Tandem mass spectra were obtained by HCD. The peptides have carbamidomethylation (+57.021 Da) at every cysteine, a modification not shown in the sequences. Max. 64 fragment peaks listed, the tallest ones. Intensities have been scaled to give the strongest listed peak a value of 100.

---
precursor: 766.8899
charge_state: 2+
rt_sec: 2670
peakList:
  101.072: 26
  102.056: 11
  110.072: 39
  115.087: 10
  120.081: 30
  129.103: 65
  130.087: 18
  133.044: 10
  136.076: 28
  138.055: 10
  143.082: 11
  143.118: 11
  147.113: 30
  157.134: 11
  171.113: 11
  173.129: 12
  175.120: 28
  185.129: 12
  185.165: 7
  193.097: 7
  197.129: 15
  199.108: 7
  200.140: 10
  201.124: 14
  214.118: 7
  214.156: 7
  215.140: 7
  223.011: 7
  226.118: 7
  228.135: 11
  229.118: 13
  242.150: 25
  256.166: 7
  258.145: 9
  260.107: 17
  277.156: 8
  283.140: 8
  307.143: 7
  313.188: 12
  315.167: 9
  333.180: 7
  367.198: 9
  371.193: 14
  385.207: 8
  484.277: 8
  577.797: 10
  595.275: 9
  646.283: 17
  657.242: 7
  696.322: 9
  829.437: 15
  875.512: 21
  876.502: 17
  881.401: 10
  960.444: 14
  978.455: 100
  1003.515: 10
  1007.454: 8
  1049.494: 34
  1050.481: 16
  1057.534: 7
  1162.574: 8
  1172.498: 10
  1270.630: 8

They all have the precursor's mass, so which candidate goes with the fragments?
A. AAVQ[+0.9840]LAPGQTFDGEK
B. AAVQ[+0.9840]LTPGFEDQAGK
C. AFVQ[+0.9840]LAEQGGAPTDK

Answer: A
How many b and y ions does each candidate match? 12 for A, 7 for B and 1 for C.

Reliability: 85%
Peaks accounted for: [(101.072, "immonium Q"), (102.056, "immonium E"), (115.087, "a2"), (120.081, "immonium F"), (129.103, "y1-H2O"), (130.087, "y1-NH3"), (143.082, "b2"), (147.113, "y1"), (214.156, "a3"), (226.118, "int APG"), (242.150, "b3"), (258.145, "y2-H2O"), (283.140, "int PGQ"), (315.167, "y3-H2O"), (333.180, "y3"), (371.193, "b4"), (484.277, "b5"), (595.275, "y5"), (646.283, "int PGQTFD"), (696.322, "y6"), (881.401, "y8"), (960.444, "y9-H2O"), (978.455, "y9"), (1049.494, "y10"), (1162.574, "y11")]